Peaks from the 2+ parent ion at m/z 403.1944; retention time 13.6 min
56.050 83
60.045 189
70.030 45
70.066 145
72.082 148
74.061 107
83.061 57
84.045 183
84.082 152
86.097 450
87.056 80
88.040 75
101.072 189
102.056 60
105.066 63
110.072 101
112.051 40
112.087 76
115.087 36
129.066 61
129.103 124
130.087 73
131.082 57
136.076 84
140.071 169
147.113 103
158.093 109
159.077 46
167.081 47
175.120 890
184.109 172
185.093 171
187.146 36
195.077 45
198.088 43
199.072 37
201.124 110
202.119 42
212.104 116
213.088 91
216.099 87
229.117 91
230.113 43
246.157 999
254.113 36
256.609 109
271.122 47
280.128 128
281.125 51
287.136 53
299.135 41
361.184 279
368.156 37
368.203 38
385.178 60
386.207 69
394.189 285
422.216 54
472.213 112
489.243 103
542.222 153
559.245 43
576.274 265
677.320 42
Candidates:
* QTSQDAR [99%]
Mods: none | Theoretical neutral mass: 804.3726 Da | Mass error: +2.0 ppm | Share of listed intensity explained: 58% | Cleavages seen: 6 of 6 | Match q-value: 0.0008 | Taxon: Homo sapiens | Peptide ends: one end was not made by the enzyme | Stretches of unproven order: none
Marked peaks:
246.157 → y2
175.120 → y1
394.189 → p-H2O(2+)
361.184 → y3
576.274 → y5
101.072 → a1
60.045 → Imm-S
84.045 → Imm-Q-NH3
542.222 → b5-H2O
280.128 → y5-NH3(2+)
212.104 → b2-H2O
472.213 → y4-NH3
158.093 → y1-NH3
74.061 → Imm-T
489.243 → y4
213.088 → b2-NH3
216.099 → int SQ
112.087 → Imm-R-NH3
88.040 → Imm-D
230.113 → b2
559.245 → y5-NH3
198.088 → int SQ-H2O
202.119 → a2
677.320 → y6
299.135 → b3-H2O

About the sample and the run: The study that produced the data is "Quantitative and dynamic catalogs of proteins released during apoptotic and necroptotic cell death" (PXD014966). Species of origin: Homo sapiens. Urea denaturation and sonication, DTT reduction, iodoacetamide alkylation, LysC/trypsin overnight digestion, C18 StageTip cleanup; label-free LC-MS/MS on Orbitrap instruments. Conditions of this sample: time: 3 h; method: label-free. The sample was digested using trypsin. Fragmentation was done with HCD.